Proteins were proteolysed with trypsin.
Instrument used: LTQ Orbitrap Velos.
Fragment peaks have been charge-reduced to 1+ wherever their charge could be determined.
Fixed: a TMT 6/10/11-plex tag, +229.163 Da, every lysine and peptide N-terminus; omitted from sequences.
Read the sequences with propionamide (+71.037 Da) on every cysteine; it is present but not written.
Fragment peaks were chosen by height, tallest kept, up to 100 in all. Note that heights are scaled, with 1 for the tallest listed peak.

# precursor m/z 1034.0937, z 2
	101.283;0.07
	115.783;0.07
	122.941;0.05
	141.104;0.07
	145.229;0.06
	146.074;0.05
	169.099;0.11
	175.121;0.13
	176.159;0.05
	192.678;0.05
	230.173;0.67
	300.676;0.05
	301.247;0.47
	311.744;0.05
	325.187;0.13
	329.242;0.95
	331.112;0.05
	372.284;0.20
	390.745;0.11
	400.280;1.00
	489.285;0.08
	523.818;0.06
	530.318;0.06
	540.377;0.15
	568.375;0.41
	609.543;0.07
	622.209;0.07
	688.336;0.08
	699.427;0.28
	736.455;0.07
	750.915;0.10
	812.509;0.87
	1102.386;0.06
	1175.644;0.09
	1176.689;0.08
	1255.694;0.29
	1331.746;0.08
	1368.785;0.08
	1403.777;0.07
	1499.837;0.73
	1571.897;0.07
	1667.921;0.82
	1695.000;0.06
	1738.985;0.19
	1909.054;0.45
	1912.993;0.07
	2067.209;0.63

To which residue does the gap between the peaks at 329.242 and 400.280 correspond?
Gap 71.038: alanine (A), residue mass 71.037.

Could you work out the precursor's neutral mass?
Evaluating 2 × (m/z − 1.00728) gives 2066.173 Da.

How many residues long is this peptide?
Residue count: 18.

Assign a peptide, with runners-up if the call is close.
VAPAPAGVFTDIPISNIR
Confidence: 99%
Close rivals: none

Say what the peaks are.
175.121 (y1), 489.285 (y4), 699.427 (y6), 812.509 (y7), 1175.644 (y10), 1331.746 (y12), 1499.837 (y14), 1667.921 (y16), 1738.985 (y17), 329.242 (b1), 400.280 (b2), 568.375 (b4), 736.455 (b6), 1255.694 (b11), 1368.785 (b12), 301.247 (a1), 372.284 (a2), 540.377 (a4), 2067.209 (prec), 141.104 (internal AP-CO), 169.099 (internal AP), 230.173 (intact tag)

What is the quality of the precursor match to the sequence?
theoretical_mz=1034.0936; error=+0.1 ppm.